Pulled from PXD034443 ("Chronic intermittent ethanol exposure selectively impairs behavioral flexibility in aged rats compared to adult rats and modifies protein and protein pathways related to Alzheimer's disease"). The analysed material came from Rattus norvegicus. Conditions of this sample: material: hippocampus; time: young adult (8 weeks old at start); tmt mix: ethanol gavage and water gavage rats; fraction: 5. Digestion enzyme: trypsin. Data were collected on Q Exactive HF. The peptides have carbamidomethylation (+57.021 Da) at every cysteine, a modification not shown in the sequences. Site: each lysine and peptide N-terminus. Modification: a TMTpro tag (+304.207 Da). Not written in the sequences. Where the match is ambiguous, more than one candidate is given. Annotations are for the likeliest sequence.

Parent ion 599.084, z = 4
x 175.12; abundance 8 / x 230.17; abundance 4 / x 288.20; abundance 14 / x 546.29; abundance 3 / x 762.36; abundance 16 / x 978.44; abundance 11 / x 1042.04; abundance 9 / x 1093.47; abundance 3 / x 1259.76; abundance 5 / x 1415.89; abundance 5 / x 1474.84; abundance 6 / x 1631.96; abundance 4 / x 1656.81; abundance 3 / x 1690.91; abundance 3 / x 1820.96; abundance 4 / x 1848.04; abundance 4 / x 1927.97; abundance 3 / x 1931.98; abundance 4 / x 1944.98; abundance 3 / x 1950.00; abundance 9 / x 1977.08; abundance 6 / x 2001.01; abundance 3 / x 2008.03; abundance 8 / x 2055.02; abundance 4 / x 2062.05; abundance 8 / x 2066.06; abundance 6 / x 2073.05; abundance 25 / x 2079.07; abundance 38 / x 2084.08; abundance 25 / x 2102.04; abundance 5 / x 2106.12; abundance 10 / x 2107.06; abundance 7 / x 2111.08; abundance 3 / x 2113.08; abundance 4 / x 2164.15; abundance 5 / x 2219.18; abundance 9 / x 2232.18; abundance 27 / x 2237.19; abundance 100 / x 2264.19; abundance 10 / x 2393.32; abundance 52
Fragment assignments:
175.12	y1
288.20	y2
546.29	y4
762.36	y6
978.44	y8
1093.47	y9
1656.81	y11
1415.89	b4
1631.96	b6
1848.04	b8
1977.08	b9
2106.12	b10
2393.32	precursor
Call: KMKDTDSEEEIR [very high, 99%]
Modified residues: only the fixed ones
Chemical formula: C83[13C]21H176N20[15N]6O34S
Backbone bonds with an ion: 8 of 11
Observed mass: 2392.307 Da
Order taken from the database: M2-K3, T5-D6, S7-E8